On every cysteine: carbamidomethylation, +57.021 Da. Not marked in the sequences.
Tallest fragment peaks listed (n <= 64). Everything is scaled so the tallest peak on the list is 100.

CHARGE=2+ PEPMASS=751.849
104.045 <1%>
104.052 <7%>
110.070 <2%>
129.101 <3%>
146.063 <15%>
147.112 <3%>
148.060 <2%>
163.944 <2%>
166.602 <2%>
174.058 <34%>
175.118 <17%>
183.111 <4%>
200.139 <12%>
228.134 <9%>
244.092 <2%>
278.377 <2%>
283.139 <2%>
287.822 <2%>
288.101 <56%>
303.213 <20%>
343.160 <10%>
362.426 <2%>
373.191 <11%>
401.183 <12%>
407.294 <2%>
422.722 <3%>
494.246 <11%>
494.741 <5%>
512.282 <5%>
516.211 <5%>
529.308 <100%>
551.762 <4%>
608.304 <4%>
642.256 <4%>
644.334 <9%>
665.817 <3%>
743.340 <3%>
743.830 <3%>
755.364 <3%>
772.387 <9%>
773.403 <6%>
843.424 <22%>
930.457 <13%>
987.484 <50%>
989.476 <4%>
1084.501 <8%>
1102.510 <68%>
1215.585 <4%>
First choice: (ac)-MNLDGSAQDPEKR (99%)
PTMs: acetylation on the N-terminus; Calculated monoisotopic mass: 1501.6831 Da; Bond coverage: 11 of 12; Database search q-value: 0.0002; Measured neutral mass: 1501.683 Da
Explained peaks:
104.045 <1%> = n/a
104.052 <7%> = M immonium
110.070 <2%> = n/a
129.101 <3%> = n/a
146.063 <15%> = a1
147.112 <3%> = n/a
148.060 <2%> = n/a
163.944 <2%> = n/a
166.602 <2%> = n/a
174.058 <34%> = b1
175.118 <17%> = y1
183.111 <4%> = n/a
200.139 <12%> = int NL-CO
228.134 <9%> = int NL
244.092 <2%> = int QD
278.377 <2%> = n/a
283.139 <2%> = n/a
287.822 <2%> = n/a
288.101 <56%> = b2
303.213 <20%> = y2
343.160 <10%> = int NLD
362.426 <2%> = n/a
373.191 <11%> = a3
401.183 <12%> = b3
407.294 <2%> = n/a
422.722 <3%> = n/a
494.246 <11%> = y9++
494.741 <5%> = n/a
512.282 <5%> = y4-NH3
516.211 <5%> = b4
529.308 <100%> = y4
551.762 <4%> = y10++
608.304 <4%> = y11++
642.256 <4%> = b6-H2O
644.334 <9%> = y5
665.817 <3%> = n/a
743.340 <3%> = p-NH3++
743.830 <3%> = n/a
755.364 <3%> = y6-NH3
772.387 <9%> = y6
773.403 <6%> = n/a
843.424 <22%> = y7
930.457 <13%> = y8
987.484 <50%> = y9
989.476 <4%> = n/a
1084.501 <8%> = y10-H2O
1102.510 <68%> = y10
1215.585 <4%> = y11

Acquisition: Enzymatic digestion was performed using trypsin. Mass spectrometer used: Orbitrap Fusion Lumos.